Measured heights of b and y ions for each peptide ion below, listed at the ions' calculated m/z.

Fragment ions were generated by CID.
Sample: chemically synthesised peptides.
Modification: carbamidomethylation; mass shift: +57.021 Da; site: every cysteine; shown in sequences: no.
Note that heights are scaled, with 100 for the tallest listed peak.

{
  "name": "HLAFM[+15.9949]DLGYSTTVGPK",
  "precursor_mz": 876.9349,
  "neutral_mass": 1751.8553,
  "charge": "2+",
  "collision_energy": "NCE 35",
  "ms2": [[1502.72, 100, "y14"], [909.47, 50, "y9"], [1022.55, 45, "y10"], [1431.68, 36, "y13"], [1137.58, 28, "y11"], [689.38, 26, "y7"], [731.32, 26, "b6"], [1284.61, 22, "y12"], [852.45, 19, "y8"], [1064.49, 14, "b9"], [1452.68, 14, "b13"], [251.15, 10, "b2"], [808.41, 10, "y15²⁺"], [301.19, 9, "y3"], [469.26, 9, "b4"], [602.35, 9, "y6"], [616.29, 9, "b5"], [322.19, 7, "b3"], [901.42, 7, "b8"], [1509.70, 7, "b14"], [501.30, 5, "y5"], [716.34, 5, "y13²⁺"], [1615.80, 5, "y15"], [400.26, 3, "y4"], [576.26, 3, "b10²⁺"], [751.86, 3, "y14²⁺"], [1151.52, 3, "b10"], [1353.61, 3, "b12"], [1252.57, 2, "b11"]]
}

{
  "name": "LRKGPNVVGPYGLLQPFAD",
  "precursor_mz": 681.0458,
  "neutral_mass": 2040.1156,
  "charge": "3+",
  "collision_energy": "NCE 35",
  "ms2": [[796.97, 100, "b15²⁺"], [919.03, 21, "b17²⁺"], [449.20, 20, "y4"], [732.94, 10, "b14²⁺"], [954.55, 6, "b18²⁺"], [577.26, 3, "y5"], [845.49, 1, "b16²⁺"]]
}

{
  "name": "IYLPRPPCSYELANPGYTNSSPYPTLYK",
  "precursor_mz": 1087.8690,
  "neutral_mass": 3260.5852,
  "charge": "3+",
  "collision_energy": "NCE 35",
  "ms2": [[794.39, 100, "y14²⁺"], [837.92, 45, "b14²⁺"], [996.49, 39, "b17²⁺"], [881.48, 35, "y7"], [1674.83, 30, "b14"], [1587.77, 29, "y14"], [1270.63, 28, "y11"], [968.51, 24, "y8"], [780.90, 23, "b13²⁺"], [1191.07, 23, "b21²⁺"], [1321.12, 22, "b23²⁺"], [1169.58, 21, "y10"], [621.36, 19, "y5"], [851.41, 18, "y15²⁺"], [1055.54, 18, "y9"], [997.53, 16, "b8"], [1047.01, 15, "b18²⁺"], [1147.55, 13, "b20²⁺"], [1560.79, 13, "b13"], [1490.72, 12, "y13"], [745.38, 11, "b12²⁺"], [1476.72, 11, "b26²⁺"], [914.96, 9, "b16²⁺"], [1701.81, 9, "y15"], [643.39, 8, "b5"], [1433.69, 8, "y12"], [886.45, 7, "b15²⁺"], [1436.68, 7, "y25²⁺"], [1310.11, 6, "y23²⁺"], [1376.67, 6, "b11"], [1558.25, 6, "b27²⁺"], [688.84, 5, "b11²⁺"], [1489.75, 5, "b12"], [1104.03, 4, "b19²⁺"], [423.26, 3, "y3"], [943.47, 3, "y17²⁺"], [1420.17, 3, "b25²⁺"], [1493.23, 3, "y26²⁺"], [390.24, 2, "b3"], [524.31, 2, "y4"], [784.42, 2, "y6"], [1239.59, 2, "b22²⁺"], [1247.62, 2, "b10"], [585.30, 1, "y10²⁺"], [635.82, 1, "y11²⁺"], [1388.16, 1, "y24²⁺"], [1772.85, 1, "y16"]]
}